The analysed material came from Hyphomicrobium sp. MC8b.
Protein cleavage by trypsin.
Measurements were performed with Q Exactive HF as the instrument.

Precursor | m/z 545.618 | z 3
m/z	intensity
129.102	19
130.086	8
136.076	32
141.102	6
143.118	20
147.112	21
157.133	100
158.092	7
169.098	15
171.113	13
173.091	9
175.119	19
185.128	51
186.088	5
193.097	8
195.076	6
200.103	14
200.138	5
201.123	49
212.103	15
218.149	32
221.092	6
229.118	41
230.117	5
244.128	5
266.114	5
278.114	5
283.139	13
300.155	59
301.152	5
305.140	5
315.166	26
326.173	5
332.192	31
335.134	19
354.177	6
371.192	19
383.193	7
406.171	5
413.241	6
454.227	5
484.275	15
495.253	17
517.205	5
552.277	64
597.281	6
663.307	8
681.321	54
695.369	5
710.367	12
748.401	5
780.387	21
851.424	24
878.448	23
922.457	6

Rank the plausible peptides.
ALDLAQTAAVEGYNAK (prob. 99%)

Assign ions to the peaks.
147.112,y1
218.149,y2
332.192,y3
495.253,y4
552.277,y5
681.321,y6
780.387,y7
851.424,y8
922.457,y9
185.128,b2
300.155,b3
413.241,b4
484.275,b5
129.102,y1-H2O
130.086,y1-NH3
200.138,y2-H2O
201.123,y2-NH3
315.166,y3-NH3
663.307,y6-H2O
695.369,b7-H2O
157.133,a2
143.118,internal AV-CO
158.092,internal NA-CO
171.113,internal AV
173.091,internal TA
186.088,internal NA
193.097,internal GY-CO
200.103,internal AQ
221.092,internal GY
229.118,internal LD
244.128,internal TAA
278.114,internal YN
283.139,internal AQT-H2O
301.152,internal AQT
335.134,internal GYN
371.192,internal AAVE
406.171,internal GYNA
136.076,imm(Y)